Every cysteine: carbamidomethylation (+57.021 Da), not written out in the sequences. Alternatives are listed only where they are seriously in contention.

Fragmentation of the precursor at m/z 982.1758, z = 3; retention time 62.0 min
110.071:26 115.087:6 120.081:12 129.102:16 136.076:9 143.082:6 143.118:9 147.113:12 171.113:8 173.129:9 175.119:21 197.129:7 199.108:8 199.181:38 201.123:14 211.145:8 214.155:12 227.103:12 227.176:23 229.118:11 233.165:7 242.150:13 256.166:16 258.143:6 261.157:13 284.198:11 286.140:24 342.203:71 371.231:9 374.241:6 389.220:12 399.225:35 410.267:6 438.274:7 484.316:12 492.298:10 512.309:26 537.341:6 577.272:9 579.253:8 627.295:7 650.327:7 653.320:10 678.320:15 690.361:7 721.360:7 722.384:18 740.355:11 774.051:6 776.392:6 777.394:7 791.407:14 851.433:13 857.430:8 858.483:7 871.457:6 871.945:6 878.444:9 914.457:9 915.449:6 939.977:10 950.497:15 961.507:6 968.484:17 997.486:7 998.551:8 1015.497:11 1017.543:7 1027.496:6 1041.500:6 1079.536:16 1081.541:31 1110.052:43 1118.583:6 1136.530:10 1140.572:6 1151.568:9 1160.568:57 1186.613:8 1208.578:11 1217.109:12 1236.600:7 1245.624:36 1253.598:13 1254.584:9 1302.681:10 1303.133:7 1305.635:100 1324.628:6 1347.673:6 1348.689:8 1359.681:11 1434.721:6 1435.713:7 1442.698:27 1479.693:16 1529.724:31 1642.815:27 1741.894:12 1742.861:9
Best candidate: LLDLGITGPEGHVLSHPEEVETEAVFR (99%)
Modifications: none | Molecular formula: C131H206N34O43 | Calculated monoisotopic mass: 2943.4978 Da | Precursor error: +2.6 ppm | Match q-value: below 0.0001 | Protein: Dihydropyrimidinase like 4 (DPYSL4, G1TQI2) | Position in protein: 199-225
Interpreted peaks:
- 175.119: y1
- 492.298: y4
- 722.384: y6
- 851.433: y7
- 950.497: y8
- 1079.536: y9
- 1208.578: y10
- 1305.635: y11
- 653.320: y11^2+
- 1442.698: y12
- 1529.724: y13
- 1642.815: y14
- 1741.894: y15
- 871.457: y15^2+
- 939.977: y16^2+
- 968.484: y17^2+
- 1081.541: y19^2+
- 1110.052: y20^2+
- 1160.568: y21^2+
- 1217.109: y22^2+
- 1245.624: y23^2+
- 1359.681: y25^2+
- 227.176: b2
- 342.203: b3
- 512.309: b5
- 1151.568: y21-H2O^2+
- 1236.600: y23-H2O^2+
- 199.181: a2
- 484.316: a5
- 143.118: internal-LG-CO
- 171.113: internal-LG
- 173.129: internal-LS-CO
- 199.108: internal-PE-CO
- 201.123: internal-LS
- 227.103: internal-PE
- 229.118: internal-LD
- 284.198: internal-LGI
- 286.140: internal-DLG
- 399.225: internal-LDLG
- 110.071: imm(H)
- 120.081: imm(F)
Further peaks fit a co-eluting peptide: AALAGGTTM(+15.99)IIDHVVPEPESSLTEAYEK (3+, m/z 982.49): b2 143.082, y1 147.113, b3 256.166, y9 1027.496, y11 1253.598, y13 1479.693

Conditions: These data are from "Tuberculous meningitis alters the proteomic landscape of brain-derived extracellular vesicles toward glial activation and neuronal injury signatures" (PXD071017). Sample source (organism): Oryctolagus cuniculus. Sample conditions: material: brain-derived extracellular vesicles. Proteins were proteolysed with trypsin. Acquisition instrument: Orbitrap Exploris 240.